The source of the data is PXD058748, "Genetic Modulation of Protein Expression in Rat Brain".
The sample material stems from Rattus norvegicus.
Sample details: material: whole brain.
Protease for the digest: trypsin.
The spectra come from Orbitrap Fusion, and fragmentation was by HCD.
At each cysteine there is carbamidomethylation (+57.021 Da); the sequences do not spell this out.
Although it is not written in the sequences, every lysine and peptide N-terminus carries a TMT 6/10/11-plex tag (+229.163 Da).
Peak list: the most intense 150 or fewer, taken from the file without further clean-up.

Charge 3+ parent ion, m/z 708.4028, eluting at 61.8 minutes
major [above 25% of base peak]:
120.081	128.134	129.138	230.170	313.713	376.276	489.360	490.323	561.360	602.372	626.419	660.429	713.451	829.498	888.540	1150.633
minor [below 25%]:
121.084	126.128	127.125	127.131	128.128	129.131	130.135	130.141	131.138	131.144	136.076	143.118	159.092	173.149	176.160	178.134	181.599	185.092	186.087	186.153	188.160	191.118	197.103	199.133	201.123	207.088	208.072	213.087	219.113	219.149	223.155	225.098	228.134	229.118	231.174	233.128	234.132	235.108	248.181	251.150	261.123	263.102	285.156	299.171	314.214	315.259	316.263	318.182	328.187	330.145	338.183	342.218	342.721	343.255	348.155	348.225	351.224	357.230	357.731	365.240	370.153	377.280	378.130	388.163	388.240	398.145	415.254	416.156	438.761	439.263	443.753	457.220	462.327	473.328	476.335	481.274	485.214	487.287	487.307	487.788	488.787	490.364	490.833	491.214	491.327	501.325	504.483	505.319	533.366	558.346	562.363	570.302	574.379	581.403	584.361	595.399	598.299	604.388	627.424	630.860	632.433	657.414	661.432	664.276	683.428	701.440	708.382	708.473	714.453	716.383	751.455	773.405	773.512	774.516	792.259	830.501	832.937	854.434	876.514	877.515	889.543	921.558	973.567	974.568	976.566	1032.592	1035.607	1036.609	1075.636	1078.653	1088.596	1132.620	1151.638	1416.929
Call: LFAVLDFDPYSHIK, probability 99%
Mods: only the fixed ones
Elemental formula: C97[13C]8H157N19[15N]2O25
Monoisotopic mass: 2122.1869 Da
Precursor error: -0.1 ppm
Matched intensity: 76%
From protein: Sterile alpha motif domain containing 9 like (Samd9l, A0A8I6AKY8)
Location: 434-447
Taxon: Rattus norvegicus
Fragment assignments:
120.08 Imm-F
121.08 Imm-F M+1
126.13 reporter ion
127.13 reporter ion
127.13 reporter ion
128.13 reporter ion
128.13 reporter ion
129.13 reporter ion
129.14 reporter ion
130.14 reporter ion
130.14 reporter ion
131.14 reporter ion
131.14 reporter ion
136.08 Imm-Y
185.09 int. DP-CO
191.12 int. FA-CO
197.10 int. SH-CO
201.12 int. LD-CO
207.09 int. SH-H2O
213.09 int. DP
219.11 int. FA
223.16 int. HI-CO
225.10 int. SH
229.12 int. LD
230.17 tag ion
231.17 tag ion M+1
233.13 int. PY-CO
234.13 int. PY-CO M+1
235.11 int. DF-CO
251.15 int. HI
261.12 int. PY
263.10 int. DF
313.71 y3++
314.21 y3++ M+1
315.26 a1
316.26 a1 M+1
318.18 int. FAV
328.19 int. VLD
330.15 int. PYS-H2O
338.18 int. SHI
343.26 b1
348.16 int. PYS
348.23 y4-H2O++
357.23 y4++
357.73 y4++ M+1
370.15 int. YSH-H2O
376.28 y1
377.28 y1 M+1
378.13 int. DFD
388.16 int. YSH
438.76 y5++
439.26 y5++ M+1
462.33 a2
485.21 int. PYSH
487.29 y6++
487.79 y6++ M+1
489.36 y2
490.32 b2
490.36 y2 M+1
491.21 int. LDFD
533.37 a3
561.36 b3
562.36 b3 M+1
598.30 int. PYSHI
626.42 y3
627.42 y3 M+1
632.43 a4
660.43 b4
661.43 b4 M+1
713.45 y4
714.45 y4 M+1
773.41 y11-NH3++
773.51 b5
774.52 b5 M+1
876.51 y5
877.52 y5 M+1
888.54 b6
889.54 b6 M+1
973.57 y6
974.57 y6 M+1
1035.61 b7
1036.61 b7 M+1
1088.60 y7
1132.62 b8-H2O
1150.63 b8
1151.64 b8 M+1
Probably mixed in: SALTVQFVQGIFVEK (3+), giving b2 388.24, b3 501.33, y2 505.32, b4 602.37, y3 604.39, b5 701.44, y4 751.46, b6 829.50, y6 921.56, b7 976.57, b8 1075.64